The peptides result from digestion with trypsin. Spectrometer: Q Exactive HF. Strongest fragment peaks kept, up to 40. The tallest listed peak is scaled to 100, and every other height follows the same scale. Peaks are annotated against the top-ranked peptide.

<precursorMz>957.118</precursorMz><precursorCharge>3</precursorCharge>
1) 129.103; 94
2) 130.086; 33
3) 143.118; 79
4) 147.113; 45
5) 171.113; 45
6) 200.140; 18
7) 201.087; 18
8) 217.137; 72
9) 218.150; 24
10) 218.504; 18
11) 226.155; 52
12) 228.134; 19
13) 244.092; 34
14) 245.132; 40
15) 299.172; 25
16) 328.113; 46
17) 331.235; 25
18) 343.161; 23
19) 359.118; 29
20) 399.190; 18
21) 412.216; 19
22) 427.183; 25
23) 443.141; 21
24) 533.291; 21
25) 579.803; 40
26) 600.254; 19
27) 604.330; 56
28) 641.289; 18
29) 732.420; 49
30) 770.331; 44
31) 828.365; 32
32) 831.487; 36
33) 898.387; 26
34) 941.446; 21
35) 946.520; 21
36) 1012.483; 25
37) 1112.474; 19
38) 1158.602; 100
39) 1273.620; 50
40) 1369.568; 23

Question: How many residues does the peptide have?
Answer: 27 amino acid residues.

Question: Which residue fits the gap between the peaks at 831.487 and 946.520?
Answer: Subtraction gives 115.033, which matches the residue mass of aspartate (D) (115.027).

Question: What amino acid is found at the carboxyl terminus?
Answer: K, lysine.

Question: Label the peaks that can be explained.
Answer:
147.113 → y1 +K
218.150 → y2 +A
331.235 → y3 +L
533.291 → y5 +SD
604.330 → y6 +A
732.420 → y7 +K
831.487 → y8 +V
946.520 → y9 +D
1158.602 → y11 +PD
579.803 → y11^2+
1273.620 → y12 +D
171.113 → b2 +AV
299.172 → b3 +Q
600.254 → b6 +DDA
1369.568 → b13
129.103 → y1-18
130.086 → y1-17
200.140 → y2-18
143.118 → a2
226.155 → PK internal
228.134 → VQ internal
244.092 → QD internal
328.113 → DPD internal
343.161 → VQD internal
359.118 → QDD internal
412.216 → DAPK internal
427.183 → VDPD internal
443.141 → DPDD internal
641.289 → PKADDN internal

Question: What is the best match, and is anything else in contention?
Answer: AVQDDAPKADDNEQVDPDDVKASDLAK
Confidence in the match: secure, 99%

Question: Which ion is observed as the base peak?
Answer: The ion at m/z 1158.602 is y11, corresponding to the last 11 residues (PDDVKASDLAK), charge 1+.

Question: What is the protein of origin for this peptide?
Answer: Hsp90 chaperone protein kinase-targeting subunit (AFUA_4G10010, Q4WPP7, Aspergillus fumigatus), residues 219 to 245 (shared; other genes: 1).